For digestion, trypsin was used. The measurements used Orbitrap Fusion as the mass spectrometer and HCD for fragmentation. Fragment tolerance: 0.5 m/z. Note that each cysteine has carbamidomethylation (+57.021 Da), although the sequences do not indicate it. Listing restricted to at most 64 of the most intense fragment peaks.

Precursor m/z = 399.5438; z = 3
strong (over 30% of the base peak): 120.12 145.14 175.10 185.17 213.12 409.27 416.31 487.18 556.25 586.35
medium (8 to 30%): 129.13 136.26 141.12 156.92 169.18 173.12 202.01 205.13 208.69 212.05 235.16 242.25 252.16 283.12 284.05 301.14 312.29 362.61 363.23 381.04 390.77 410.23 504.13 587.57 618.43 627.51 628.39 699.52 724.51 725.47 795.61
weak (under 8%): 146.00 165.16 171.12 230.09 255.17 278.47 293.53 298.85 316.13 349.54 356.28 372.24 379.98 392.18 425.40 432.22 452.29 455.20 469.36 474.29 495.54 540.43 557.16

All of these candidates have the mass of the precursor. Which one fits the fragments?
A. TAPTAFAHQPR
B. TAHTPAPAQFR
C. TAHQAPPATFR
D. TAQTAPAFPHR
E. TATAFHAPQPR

Chosen: D (TAQTAPAFPHR). A count of matched b and y ions gives 3 for A, 3 for B, 5 for C, 13 for D and 3 for E.

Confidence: 99%
Fragment ions:
ion	m/z
Imm-F	120.12
a2	145.14
b2	173.12
y1	175.10
y3++	205.13
b3-H2O	283.12
b3	301.14
y2	312.29
y6++	362.61
y3-NH3	392.18
y3	409.27
y3 isotope	410.23
y4	556.25
y4 isotope	557.16
y5	627.51
y6	724.51
y7	795.61